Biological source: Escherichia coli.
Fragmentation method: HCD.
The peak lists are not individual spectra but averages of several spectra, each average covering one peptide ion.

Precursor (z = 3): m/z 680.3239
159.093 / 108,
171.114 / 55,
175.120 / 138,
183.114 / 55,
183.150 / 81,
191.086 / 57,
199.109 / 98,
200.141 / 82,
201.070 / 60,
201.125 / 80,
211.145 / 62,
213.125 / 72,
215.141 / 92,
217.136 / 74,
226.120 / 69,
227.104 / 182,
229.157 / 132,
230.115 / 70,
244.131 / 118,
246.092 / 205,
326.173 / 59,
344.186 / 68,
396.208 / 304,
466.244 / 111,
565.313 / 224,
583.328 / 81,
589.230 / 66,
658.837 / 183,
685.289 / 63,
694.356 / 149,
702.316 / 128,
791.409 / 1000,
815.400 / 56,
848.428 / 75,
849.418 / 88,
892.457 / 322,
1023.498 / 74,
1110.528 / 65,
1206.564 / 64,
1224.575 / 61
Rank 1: MNLDDIINSMTPEVYQR
Conf.: firm
Mods: none
Formula: C86H139N23O30S2
Theoretical neutral mass: 2037.9500 Da
Share of listed intensity explained: 67%
Bonds covered: 12 of 16
Ions assigned:
* 175.120 = y1 +R
* 466.244 = y3 +YQ
* 565.313 = y4 +V
* 694.356 = y5 +E
* 791.409 = y6 +P
* 396.208 = y6²⁺
* 892.457 = y7 +T
* 1023.498 = y8 +M
* 1110.528 = y9 +S
* 1224.575 = y10 +N
* 246.092 = b2 +MN
* 589.230 = b5 +LDD
* 702.316 = b6 +I
* 815.400 = b7 +I
* 1206.564 = y10-H2O
* 685.289 = b6-NH3
* 171.114 = internal TP-CO
* 199.109 = internal TP
* 227.104 = internal PE
* 326.173 = internal PEV